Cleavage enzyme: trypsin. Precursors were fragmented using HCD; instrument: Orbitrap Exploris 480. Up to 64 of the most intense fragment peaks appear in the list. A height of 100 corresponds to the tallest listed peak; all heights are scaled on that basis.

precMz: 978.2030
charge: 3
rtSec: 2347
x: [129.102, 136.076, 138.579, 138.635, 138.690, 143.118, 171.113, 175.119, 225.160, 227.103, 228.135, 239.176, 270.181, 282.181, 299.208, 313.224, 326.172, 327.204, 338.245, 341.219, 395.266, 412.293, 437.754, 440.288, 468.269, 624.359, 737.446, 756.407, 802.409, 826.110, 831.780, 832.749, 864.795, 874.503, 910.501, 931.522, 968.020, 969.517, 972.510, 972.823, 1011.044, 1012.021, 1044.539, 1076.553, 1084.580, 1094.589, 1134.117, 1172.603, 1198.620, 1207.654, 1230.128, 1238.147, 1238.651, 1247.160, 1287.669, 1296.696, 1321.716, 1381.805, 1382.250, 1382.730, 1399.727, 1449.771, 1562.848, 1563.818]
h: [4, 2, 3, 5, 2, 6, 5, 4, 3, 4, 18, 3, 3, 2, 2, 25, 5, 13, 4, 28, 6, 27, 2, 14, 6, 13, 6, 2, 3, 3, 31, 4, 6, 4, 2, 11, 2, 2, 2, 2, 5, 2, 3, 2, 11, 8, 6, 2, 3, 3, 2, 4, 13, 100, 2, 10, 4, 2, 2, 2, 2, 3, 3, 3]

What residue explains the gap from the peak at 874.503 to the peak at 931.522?
For a gap of 57.019, the match is glycine (G), with residue mass 57.021.

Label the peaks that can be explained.
y1 at 175.119 | y4 at 468.269 | y6 at 624.359 | y7 at 737.446 | y8 at 874.503 | y8++ at 437.754 | y9 at 931.522 | y10 at 1094.589 | y12 at 1321.716 | y13 at 1449.771 | y14 at 1562.848 | y16++ at 910.501 | y18++ at 1011.044 | y19++ at 1084.580 | y20++ at 1134.117 | y21++ at 1198.620 | y22++ at 1247.160 | y23++ at 1296.696 | b2 at 171.113 | b3 at 228.135 | b4 at 341.219 | b5 at 440.288 | y22-H2O++ at 1238.147 | y22-NH3++ at 1238.651 | a2 at 143.118 | a4 at 313.224 | a5 at 412.293 | int(PE) at 227.103 | int(GLV) at 270.181 | int(VPE) at 326.172 | int(IGVG) at 327.204 | Imm-Y at 136.076

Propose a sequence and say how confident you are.
GLGLVPEVFSNKELQNLYGHIGVGHVR, 99%

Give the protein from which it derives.
Amidophosphoribosyltransferase (purF, Q6LY47, Methanococcus maripaludis), residues 49 to 75.

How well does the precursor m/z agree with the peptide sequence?
The computed m/z is 978.1979; the error is therefore +5.2 ppm.